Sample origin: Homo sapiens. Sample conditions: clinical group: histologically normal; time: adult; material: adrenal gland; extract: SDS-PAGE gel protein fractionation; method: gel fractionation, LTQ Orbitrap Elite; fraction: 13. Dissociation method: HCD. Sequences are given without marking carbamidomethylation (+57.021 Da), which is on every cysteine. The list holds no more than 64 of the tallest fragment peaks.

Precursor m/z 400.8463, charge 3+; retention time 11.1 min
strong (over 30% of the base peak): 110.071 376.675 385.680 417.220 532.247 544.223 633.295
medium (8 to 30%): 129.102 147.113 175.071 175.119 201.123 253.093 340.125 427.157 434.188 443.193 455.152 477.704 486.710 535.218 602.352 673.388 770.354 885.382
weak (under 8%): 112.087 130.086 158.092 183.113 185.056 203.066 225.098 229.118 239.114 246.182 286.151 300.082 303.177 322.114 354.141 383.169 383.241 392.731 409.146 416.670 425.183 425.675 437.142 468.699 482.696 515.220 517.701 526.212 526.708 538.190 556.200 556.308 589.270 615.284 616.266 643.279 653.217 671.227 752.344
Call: IDSDHTDNQR, 99%
Formula: C46H73N17O21
Cleavages seen: 9 of 9
From protein: Protein disulfide-isomerase (P4HB, P07237)
Position in protein: 291-300
Order not fixed by the main ion series: none
Annotated peaks: immonium H (110.07) | immonium R-NH3 (112.09) | y1-NH3 (158.09) | int. DS-CO (175.07) | y1 (175.12) | int. DS-H2O (185.06) | a2 (201.12) | int. DS (203.07) | int. DH-CO (225.10) | b2 (229.12) | int. HT (239.11) | int. DH (253.09) | y2-NH3 (286.15) | y2 (303.18) | int. SDH-H2O (322.11) | int. SDH (340.13) | int. DHT (354.14) | y6-H2O++ (376.68) | y6++ (385.68) | y3 (417.22) | y7-H2O++ (434.19) | y7++ (443.19) | int. DSDH (455.15) | y8-H2O++ (477.70) | y8++ (486.71) | y4-NH3 (515.22) | y4 (532.25) | y9-H2O++ (535.22) | y9++ (544.22) | y5-H2O (615.28) | y5-NH3 (616.27) | y5 (633.30) | y6-H2O (752.34) | y6 (770.35) | y7 (885.38)